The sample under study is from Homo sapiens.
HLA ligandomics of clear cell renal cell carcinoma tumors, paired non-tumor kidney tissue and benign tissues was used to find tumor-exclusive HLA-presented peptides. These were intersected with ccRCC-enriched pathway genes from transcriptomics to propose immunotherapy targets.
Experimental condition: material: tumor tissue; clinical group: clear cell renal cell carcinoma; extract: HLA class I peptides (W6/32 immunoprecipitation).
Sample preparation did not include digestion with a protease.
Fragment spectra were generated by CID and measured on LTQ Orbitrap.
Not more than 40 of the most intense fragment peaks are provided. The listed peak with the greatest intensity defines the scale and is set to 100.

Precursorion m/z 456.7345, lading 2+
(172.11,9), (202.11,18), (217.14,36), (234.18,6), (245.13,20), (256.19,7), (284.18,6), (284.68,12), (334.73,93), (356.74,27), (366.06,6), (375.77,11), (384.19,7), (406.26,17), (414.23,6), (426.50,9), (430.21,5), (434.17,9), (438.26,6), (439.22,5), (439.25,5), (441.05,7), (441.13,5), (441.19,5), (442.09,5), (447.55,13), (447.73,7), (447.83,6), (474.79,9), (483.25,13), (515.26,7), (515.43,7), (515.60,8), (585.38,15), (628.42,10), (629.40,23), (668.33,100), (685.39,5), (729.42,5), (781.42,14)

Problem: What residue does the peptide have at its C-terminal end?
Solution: Valine, V.

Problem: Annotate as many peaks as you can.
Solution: {"y3 +HEV": 384.19, "y4 +V": 483.25, "y6 +GQ": 668.33, "y7 +L": 781.42, "b2 +ML": 245.13, "b4 +GQ": 430.21, "a2": 217.14, "p-H2O(2+)": 447.73}

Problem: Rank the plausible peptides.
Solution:
* MLGQVHEV: 98%

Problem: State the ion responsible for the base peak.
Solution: The ion observed at m/z 668.33 is y6. It represents the last 6 residues (GQVHEV), charge 1+.

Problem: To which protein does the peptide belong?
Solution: Collagen alpha-1(XVIII) chain (COL18A1, P39060), residues 1454 to 1461.

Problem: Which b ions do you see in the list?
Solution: b2 and b4.

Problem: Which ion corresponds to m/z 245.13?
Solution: The ion at m/z 245.13 is b2, corresponding to the first 2 residues (ML), charge 1+.